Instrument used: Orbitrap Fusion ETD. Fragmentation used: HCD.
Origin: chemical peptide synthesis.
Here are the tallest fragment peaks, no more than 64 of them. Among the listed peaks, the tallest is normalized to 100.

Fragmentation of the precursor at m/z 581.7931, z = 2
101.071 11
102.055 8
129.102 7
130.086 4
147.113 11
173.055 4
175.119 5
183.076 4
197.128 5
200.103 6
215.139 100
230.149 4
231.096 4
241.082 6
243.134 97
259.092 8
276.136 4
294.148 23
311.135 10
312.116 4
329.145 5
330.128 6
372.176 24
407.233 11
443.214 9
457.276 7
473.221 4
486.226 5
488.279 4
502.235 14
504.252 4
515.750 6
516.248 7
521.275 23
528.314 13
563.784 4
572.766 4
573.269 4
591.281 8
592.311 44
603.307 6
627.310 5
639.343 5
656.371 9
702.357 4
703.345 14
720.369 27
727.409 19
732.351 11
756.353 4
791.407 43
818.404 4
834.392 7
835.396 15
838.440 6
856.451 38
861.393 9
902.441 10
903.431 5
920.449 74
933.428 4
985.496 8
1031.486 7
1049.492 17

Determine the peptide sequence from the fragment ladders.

The precursor at m/z 581.7931 with charge 2+ has a neutral mass of 1161.572 Da.

With water plus a proton (19.018) as the starting point, the y ladder from the C-terminus reads:
y1 147.113: +128.095 = K
y2 294.148: +147.035 = M(+15.99)
y3 407.233: +113.085 = L/I
y4 521.275: +114.042 = N
y5 592.311: +71.036 = A
y6 720.369: +128.058 = Q
y7 791.407: +71.038 = A
y8 920.449: +129.042 = E
y9 1049.492: +129.043 = E
How far from the last y ion to MH+? 113.09 = L/I

From the N-terminus, the b series, with one proton (1.007) as its origin:
b2 243.134: +242.127 = a gap consistent with E + L/I, or K + N
b3 372.176: +129.042 = E
b4 443.214: +71.038 = A
b(n) 756.353: +313.139 = an unresolved gap
Going from the last b ion to the whole peptide (MH+ minus water): 388.22 = an unresolved gap

The match is LEEAQANIM[Oxidation]K (calculated mass 1161.570 Da). The ladders do not distinguish L from I.

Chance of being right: 0.99
Annotated peaks:
101.071,Imm-Q
102.055,Imm-E
129.102,y1-H2O
130.086,y1-NH3
147.113,y1
200.103,int(AQ)
215.139,a2
230.149,y2-CH4SO
231.096,int(EE-CO)
241.082,int(EE-H2O)
243.134,b2
259.092,int(EE)
276.136,y2-H2O
294.148,y2
311.135,int(EAQ-H2O)
312.116,int(EEA-H2O)
329.145,int(EAQ)
330.128,int(EEA)
372.176,b3
407.233,y3
443.214,b4
457.276,y4-CH4SO
504.252,y4-NH3
516.248,y9-H2O++
521.275,y4
528.314,y5-CH4SO
592.311,y5
656.371,y6-CH4SO
703.345,y6-NH3
720.369,y6
727.409,y7-CH4SO
756.353,b7
791.407,y7
856.451,y8-CH4SO
902.441,y8-H2O
903.431,y8-NH3
920.449,y8
985.496,y9-CH4SO
1031.486,y9-H2O
1049.492,y9